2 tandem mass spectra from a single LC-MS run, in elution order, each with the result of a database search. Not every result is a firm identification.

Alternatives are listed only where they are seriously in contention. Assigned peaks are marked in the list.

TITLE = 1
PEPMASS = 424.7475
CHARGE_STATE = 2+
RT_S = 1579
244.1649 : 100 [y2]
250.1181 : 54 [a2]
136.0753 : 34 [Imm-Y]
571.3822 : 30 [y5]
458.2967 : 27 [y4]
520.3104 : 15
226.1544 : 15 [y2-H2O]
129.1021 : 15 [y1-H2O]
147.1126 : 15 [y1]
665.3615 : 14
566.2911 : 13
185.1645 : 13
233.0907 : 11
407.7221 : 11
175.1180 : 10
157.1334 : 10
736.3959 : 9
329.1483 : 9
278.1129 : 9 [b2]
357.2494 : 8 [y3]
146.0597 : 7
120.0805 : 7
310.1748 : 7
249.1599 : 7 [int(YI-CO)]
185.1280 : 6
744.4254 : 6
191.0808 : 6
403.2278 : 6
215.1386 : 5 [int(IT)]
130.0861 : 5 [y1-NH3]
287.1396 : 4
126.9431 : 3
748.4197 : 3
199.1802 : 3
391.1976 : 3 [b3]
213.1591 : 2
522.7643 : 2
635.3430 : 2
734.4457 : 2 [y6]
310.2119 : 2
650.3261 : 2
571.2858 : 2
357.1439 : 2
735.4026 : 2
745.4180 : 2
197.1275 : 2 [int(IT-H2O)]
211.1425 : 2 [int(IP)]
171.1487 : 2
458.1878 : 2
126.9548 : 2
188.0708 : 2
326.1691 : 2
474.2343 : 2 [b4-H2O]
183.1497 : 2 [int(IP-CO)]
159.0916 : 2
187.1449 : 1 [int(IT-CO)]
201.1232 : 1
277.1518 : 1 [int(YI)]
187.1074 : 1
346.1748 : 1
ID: NYITIPK
Probability: 95%
Molecular formula: C40H65N9O11
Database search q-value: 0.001

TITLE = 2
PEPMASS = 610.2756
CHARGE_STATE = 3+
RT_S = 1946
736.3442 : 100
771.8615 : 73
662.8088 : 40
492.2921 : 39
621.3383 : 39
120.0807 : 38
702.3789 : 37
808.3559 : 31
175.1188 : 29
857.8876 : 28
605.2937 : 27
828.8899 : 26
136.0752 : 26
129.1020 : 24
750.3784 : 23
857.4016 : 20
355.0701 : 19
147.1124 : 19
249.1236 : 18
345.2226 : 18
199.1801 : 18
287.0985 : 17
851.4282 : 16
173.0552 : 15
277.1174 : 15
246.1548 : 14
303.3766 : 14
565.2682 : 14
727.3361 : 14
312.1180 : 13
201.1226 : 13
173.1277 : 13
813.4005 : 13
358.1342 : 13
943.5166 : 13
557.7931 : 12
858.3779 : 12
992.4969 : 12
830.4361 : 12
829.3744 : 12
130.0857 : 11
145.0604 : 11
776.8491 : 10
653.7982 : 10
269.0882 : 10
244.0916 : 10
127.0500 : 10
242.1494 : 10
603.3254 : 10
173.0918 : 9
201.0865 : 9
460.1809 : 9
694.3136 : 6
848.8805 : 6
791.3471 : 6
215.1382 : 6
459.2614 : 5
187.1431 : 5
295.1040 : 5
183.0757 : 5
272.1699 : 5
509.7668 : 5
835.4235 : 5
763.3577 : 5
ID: not identified

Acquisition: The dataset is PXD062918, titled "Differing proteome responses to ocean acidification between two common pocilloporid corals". The sample analysed here came from Stylophora pistillata. Sample details: material: whole body tissue; treatment: seawater pCO2 ~940 ppm; time: 62 days; medium: seawater at 28 C; method: Q Exactive HF, label-free. Proteolytic enzyme: trypsin. Fragmentation method: HCD.